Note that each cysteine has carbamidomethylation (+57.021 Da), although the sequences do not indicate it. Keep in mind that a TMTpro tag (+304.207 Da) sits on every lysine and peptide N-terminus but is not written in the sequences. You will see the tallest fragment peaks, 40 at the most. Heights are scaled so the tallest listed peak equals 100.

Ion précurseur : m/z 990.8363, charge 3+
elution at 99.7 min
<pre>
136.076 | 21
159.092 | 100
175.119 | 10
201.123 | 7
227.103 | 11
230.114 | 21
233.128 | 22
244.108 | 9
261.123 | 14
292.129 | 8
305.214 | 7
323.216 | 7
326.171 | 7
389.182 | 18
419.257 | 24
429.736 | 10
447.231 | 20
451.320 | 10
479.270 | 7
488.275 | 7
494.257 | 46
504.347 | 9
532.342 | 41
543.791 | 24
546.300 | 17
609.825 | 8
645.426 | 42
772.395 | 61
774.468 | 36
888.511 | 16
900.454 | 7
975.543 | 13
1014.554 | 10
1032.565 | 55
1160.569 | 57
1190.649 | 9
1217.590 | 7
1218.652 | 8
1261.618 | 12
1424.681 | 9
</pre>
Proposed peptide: NLLENSGWVTQYTPYQPEVSQGR, confident
Formula: C126[13C]7H201N33[15N]2O42
Precursor mass error: +0.9 ppm
Share of listed intensity explained: 85%
Backbone bonds with an ion: 16 of 22
Neutral mass: 2969.487 Da
Residues the ladder does not order: V9-Q11, P14-Y15, P17-E18, S20-G22
Annotation: Imm-Y (136.076), Imm-W (159.092), y1+ (175.119), int(VT) (201.123), int(PE) (227.103), int(TQ) (230.114), int(PY-CO) (233.128), int(GW) (244.108), int(PY) (261.123), int(QY) (292.129), intact tag (305.214), int(PEV) (326.171), int(PYQ) (389.182), b1+ (419.257), y4+ (447.231), a2+ (504.347), b2+ (532.342), y5+ (546.300), b3+ (645.426), y7+ (772.395), b4+ (774.468), b5+ (888.511), y8+ (900.454), b6+ (975.543), b7-H2O+ (1014.554), b7+ (1032.565), y10+ (1160.569), a8+ (1190.649), b8+ (1218.652), y11+ (1261.618), y12+ (1424.681)

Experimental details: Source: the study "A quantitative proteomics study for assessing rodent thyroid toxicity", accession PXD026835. The sample derives from Rattus norvegicus. Male Wistar rats were fed the direct thyroid toxicant propylthiouracil or the indirect toxicant phenytoin at two doses for 2 or 4 weeks, or 4 weeks plus 2 weeks recovery, with vehicle-diet controls, to study thyroid toxicity by multi-omics. Liver and thyroid proteomes were measured in TMTpro 16-plex mixes, each combining treatment groups, controls and a pooled reference. The runs here are the two fractions of one liver TMT mix. Conditions of this sample: strain: Wistar (RjHan:WI), male; material: liver; fraction: 2. Protease: trypsin. Fragmentation was carried out by HCD, with Q Exactive HF as the instrument.